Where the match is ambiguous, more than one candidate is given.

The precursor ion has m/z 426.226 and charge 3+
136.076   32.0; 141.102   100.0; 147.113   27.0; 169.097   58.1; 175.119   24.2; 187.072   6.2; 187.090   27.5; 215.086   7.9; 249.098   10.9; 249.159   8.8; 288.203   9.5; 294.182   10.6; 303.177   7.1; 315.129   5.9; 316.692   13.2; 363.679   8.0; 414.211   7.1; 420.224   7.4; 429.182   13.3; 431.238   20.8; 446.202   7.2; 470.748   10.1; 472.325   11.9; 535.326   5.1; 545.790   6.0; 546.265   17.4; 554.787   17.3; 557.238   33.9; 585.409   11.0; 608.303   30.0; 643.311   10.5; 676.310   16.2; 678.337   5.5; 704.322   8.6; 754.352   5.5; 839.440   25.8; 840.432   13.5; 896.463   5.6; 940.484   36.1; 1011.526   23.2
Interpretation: APPATLT[Dehydrated]PDQQR (85%); APPAT[Dehydrated]LTPDQQR (5%)
Modified residues: dehydration on T7; From protein: Peptidase M20 dimerisation domain-containing protein (Rmet_3665, Q1LH39); Taxon: Cupriavidus metallidurans; Stretches of unproven order: A1-P2
Labelled peaks (first sequence):
* 141.102 = a2
* 169.097 = b2
* 175.119 = y1
* 294.182 = internal LT[Dehydrated]P
* 303.177 = y2
* 363.679 = y6 2+
* 414.211 = y3-NH3
* 420.224 = y7 2+
* 431.238 = y3
* 470.748 = y8 2+
* 545.790 = y10-H2O 2+
* 546.265 = y4
* 554.787 = y10 2+
* 643.311 = y5
* 839.440 = y7
* 940.484 = y8
* 1011.526 = y9

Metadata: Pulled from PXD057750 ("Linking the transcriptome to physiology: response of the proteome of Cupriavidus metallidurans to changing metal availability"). The sample was prepared from Cupriavidus metallidurans CH34. Experimental condition: medium: Tris-buffered mineral salt medium with sodium gluconate. For digestion, trypsin was used. These are HCD spectra acquired on Orbitrap Exploris 480.